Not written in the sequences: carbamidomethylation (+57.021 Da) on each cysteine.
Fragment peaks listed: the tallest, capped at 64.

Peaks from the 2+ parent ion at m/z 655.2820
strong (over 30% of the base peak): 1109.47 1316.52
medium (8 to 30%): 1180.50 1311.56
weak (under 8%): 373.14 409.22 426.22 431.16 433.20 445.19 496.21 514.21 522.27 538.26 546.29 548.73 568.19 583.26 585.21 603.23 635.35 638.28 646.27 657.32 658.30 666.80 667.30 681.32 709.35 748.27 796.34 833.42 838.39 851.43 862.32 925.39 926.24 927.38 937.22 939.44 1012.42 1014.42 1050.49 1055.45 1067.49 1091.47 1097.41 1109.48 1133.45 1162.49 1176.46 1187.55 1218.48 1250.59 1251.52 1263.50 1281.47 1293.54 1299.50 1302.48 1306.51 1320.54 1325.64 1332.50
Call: (ac)-SAPSEEEEYAR
Match confidence: firm
Modifications: acetylation on the N-terminus
Elemental formula: C54H80N14O24
Explained intensity: 43%
Bond coverage: 8 of 10
Organism: Mus musculus
Observed mass: 1308.549 Da
Order not fixed by the main ion series: Y9-R11
Peak labels: 409.22 y3 | 538.26 y4 | 667.30 y5 | 796.34 y6 | 925.39 y7 | 1012.42 y8 | 1109.47 y9 | 1180.50 y10 | 514.21 b5 | 1091.47 y9-H2O | 1162.49 y10-H2O | 646.27 p-H2O++

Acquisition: Organism(s): Mus musculus. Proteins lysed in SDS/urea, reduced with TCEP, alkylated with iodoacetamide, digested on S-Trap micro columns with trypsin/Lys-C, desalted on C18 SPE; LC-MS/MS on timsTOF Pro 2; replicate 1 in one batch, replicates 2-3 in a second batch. Digestion: trypsin. MS/MS acquired on timsTOF Pro 2. Fragment m/z values are singly charged equivalents where a charge could be assigned, and as recorded otherwise.